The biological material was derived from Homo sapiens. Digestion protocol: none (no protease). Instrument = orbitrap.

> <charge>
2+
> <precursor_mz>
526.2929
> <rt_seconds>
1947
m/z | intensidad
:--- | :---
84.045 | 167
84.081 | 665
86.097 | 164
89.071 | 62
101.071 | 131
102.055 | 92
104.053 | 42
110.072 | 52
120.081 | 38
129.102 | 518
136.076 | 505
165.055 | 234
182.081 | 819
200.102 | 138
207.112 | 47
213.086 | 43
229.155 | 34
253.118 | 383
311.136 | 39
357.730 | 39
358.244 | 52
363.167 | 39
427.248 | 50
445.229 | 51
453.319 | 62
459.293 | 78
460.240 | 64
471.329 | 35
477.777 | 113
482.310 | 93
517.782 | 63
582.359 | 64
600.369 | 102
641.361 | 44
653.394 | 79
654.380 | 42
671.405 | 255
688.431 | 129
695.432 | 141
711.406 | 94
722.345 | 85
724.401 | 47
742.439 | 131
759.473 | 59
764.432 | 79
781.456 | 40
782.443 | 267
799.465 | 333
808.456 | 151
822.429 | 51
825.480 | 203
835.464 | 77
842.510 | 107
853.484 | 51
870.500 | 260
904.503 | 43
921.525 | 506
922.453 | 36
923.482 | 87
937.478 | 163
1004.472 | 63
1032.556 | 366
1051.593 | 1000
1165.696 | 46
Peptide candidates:
  KTKLEAQAY	0.99
PTMs: none
Chemical formula: C47H78N12O15
Calculated mass: 1050.5710 Da
Matched intensity: 49%
Backbone bonds with an ion: 8 of 8
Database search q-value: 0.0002
Source protein: Signal recognition particle subunit SRP68 (SRP68, Q9UHB9)
Residues: 181-189
Observed mass: 1050.571 Da
Annotated peaks: 84.045 (Imm-E-H2O), 84.081 (Imm-K-NH3), 86.097 (Imm-L/I), 101.071 (Imm-Q), 102.055 (Imm-E), 136.076 (Imm-Y), 182.081 (y1), 253.118 (y2), 358.244 (b3), 363.167 (y3-H2O), 427.248 (b8-NH3++), 453.319 (b4-H2O), 471.329 (b4), 517.782 (precursor-NH3++), 582.359 (b5-H2O), 600.369 (b5), 653.394 (b6-H2O), 654.380 (b6-NH3), 671.405 (b6), 781.456 (b7-H2O), 782.443 (b7-NH3), 799.465 (b7), 822.429 (y7), 842.510 (a8), 853.484 (b8-NH3), 870.500 (b8), 923.482 (y8)